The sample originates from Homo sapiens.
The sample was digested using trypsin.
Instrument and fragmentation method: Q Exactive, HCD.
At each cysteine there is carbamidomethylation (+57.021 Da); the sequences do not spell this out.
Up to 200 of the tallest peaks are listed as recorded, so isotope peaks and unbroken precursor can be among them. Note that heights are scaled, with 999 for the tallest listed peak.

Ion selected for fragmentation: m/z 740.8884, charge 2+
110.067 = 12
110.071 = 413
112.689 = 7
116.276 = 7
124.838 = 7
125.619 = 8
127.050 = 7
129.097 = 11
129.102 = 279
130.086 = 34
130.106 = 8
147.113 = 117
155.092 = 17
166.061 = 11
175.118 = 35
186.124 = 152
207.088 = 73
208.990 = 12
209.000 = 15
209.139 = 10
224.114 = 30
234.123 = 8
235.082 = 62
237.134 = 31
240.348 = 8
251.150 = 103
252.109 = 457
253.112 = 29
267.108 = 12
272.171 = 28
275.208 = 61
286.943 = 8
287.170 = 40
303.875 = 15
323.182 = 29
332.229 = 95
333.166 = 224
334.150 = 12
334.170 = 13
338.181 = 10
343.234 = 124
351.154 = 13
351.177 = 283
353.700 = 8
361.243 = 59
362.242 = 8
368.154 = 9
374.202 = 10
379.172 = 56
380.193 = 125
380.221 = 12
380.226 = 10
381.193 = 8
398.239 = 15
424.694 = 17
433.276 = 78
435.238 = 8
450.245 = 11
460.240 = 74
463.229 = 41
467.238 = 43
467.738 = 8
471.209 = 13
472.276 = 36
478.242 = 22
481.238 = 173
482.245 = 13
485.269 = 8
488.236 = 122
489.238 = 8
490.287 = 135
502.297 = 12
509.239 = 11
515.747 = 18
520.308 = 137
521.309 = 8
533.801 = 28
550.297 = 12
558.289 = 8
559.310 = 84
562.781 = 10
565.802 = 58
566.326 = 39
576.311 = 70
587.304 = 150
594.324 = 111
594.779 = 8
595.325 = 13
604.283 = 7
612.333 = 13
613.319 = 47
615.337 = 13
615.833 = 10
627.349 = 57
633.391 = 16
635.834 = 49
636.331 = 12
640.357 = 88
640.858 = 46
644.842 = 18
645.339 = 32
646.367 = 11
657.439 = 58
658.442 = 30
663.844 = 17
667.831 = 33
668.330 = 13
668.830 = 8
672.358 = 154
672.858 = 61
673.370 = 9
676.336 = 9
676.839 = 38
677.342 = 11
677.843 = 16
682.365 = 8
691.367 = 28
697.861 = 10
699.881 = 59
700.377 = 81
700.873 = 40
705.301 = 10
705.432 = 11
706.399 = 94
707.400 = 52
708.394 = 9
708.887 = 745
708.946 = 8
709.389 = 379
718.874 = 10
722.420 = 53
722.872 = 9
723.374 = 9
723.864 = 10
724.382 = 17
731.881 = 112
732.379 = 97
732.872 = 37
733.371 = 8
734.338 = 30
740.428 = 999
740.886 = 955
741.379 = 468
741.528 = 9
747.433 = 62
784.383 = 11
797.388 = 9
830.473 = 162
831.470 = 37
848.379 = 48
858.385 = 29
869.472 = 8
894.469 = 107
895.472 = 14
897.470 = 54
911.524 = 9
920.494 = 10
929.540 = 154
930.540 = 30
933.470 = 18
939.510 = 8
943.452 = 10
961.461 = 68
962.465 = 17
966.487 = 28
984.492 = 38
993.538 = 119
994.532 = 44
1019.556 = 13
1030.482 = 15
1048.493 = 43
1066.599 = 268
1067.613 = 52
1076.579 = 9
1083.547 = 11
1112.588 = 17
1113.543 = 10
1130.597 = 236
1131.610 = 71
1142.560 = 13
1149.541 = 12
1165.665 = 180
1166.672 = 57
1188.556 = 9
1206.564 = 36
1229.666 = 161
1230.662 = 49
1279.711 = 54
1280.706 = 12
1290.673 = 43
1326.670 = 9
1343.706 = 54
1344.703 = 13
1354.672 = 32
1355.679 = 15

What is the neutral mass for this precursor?
In daltons, 1479.762, from (m/z − 1.00728) × 2.

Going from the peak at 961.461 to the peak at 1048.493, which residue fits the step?
With a residue mass of 87.032, serine (S) matches the gap of 87.032.

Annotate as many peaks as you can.
147.113 y1; 275.208 y2; 332.229 y3; 433.276 y4; 520.308 y5; 633.391 y6; 747.433 y7; 894.469 y8; 993.538 y9; 1130.597 y10; 565.802 y10²⁺; 1229.666 y11; 615.337 y11²⁺; 1343.706 y12; 672.358 y12²⁺; 252.109 b2; 351.177 b3; 488.236 b4; 587.304 b5; 734.338 b6; 848.379 b7; 424.694 b7²⁺; 961.461 b8; 481.238 b8²⁺; 1048.493 b9; 1149.541 b10; 1206.564 b11; 667.831 b12²⁺; 129.102 y1-H2O; 130.086 y1-NH3; 502.297 y5-H2O; 830.473 y8-CH4SO; 929.540 y9-CH4SO; 1066.599 y10-CH4SO; 1112.588 y10-H2O; 533.801 y10-CH4SO²⁺; 1165.665 y11-CH4SO; 1279.711 y12-CH4SO; 1326.670 y12-NH3; 640.357 y12-CH4SO²⁺; 663.844 y12-NH3²⁺; 235.082 b2-NH3; 333.166 b3-H2O; 334.150 b3-NH3; 471.209 b4-NH3; 784.383 b7-CH4SO; 897.470 b8-CH4SO; 943.452 b8-H2O; 1030.482 b9-H2O; 515.747 b9-H2O²⁺; 1188.556 b11-H2O; 594.779 b11-H2O²⁺; 224.114 a2; 323.182 a3; 460.240 a4; 559.310 a5; 933.470 a8; 708.887 prec-CH4SO²⁺; 731.881 prec-H2O²⁺; 740.886 prec²⁺; 186.124 internal-GK; 209.139 internal-VH-CO; 237.134 internal-VH; 287.170 internal-TGK; 374.202 internal-STGK; 450.245 internal-NVHV; 110.071 H immonium; 130.106 y1-H2O M+1; 253.112 b2 M+1; 334.170 b3-H2O M+1; 489.238 b4 M+1; 521.309 y5 M+1; 615.833 y11²⁺ M+1; 640.858 y12-CH4SO²⁺ M+1; 668.330 b12²⁺ M+1; 668.830 b12²⁺ M+2; 672.858 y12²⁺ M+1; 709.389 prec-CH4SO²⁺ M+1; 732.379 prec-H2O²⁺ M+1; 831.470 y8-CH4SO M+1; 895.472 y8 M+1; 930.540 y9-CH4SO M+1; 962.465 b8 M+1; 1131.610 y10 M+1; 1166.672 y11-CH4SO M+1; 1230.662 y11 M+1; 1280.706 y12-CH4SO M+1; 1344.703 y12 M+1

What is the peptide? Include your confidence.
{"HNVHVM(ox)NISTGKK": "confident, 99%"}

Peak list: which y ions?
y1, y2, y3, y4, y5, y6, y7, y8, y9, y10, y11 and y12.

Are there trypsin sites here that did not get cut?
1: after K12.